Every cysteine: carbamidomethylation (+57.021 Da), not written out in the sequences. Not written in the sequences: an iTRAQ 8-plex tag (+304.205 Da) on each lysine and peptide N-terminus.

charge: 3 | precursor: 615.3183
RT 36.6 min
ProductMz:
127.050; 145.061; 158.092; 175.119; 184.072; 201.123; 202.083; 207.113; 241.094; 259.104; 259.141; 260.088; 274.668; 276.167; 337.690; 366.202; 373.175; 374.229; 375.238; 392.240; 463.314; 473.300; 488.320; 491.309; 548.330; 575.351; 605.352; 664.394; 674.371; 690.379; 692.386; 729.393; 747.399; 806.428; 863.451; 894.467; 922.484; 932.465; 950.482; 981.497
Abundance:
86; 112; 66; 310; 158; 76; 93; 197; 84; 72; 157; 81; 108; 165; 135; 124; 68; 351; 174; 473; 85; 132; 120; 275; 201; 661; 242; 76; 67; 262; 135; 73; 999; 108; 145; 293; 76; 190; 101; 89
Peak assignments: 175.119 is y1 +R, 276.167 is y2 +T, 375.238 is y3 +V, 488.320 is y4 +L, 575.351 is y5 +S, 690.379 is y6 +D, 747.399 is y7 +G, 894.467 is y8 +F, 981.497 is y9 +S, 392.240 is b1 +S, 491.309 is b2 +V, 548.330 is b3 +G, 605.352 is b4 +G, 692.386 is b5 +S, 806.428 is b7 +GG, 863.451 is b8 +G, 950.482 is b9 +S, 158.092 is y1-NH3, 259.141 is y2-NH3, 729.393 is y7-H2O, 473.300 is b2-H2O, 674.371 is b5-H2O, 932.465 is b9-H2O, 463.314 is a2, 664.394 is a5, 922.484 is a9, 127.050 is int GS-H2O, 145.061 is int GS, 184.072 is int GGS-H2O, 201.123 is int SL, 202.083 is int GGS, 259.104 is int GGSG, 260.088 is int GDS
Match: SVGGSGGGSFGDSLVTR
Certainty: 99%
Mods: only the fixed ones | Molecular formula: C70[13C]7H126N23[15N]O28 | Calculated monoisotopic mass: 1842.9379 Da | Precursor mass error: -2.6 ppm | Matched intensity: 86% | Order taken from the database: none

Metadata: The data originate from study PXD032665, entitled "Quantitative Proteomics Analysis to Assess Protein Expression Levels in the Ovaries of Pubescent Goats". Biological source: Capra hircus. The sample: strain: Anhui white goat; material: ovary; itraq mix: prepubertal and pubertal ovaries. Digestion protease: trypsin. Data acquired on Q Exactive HF.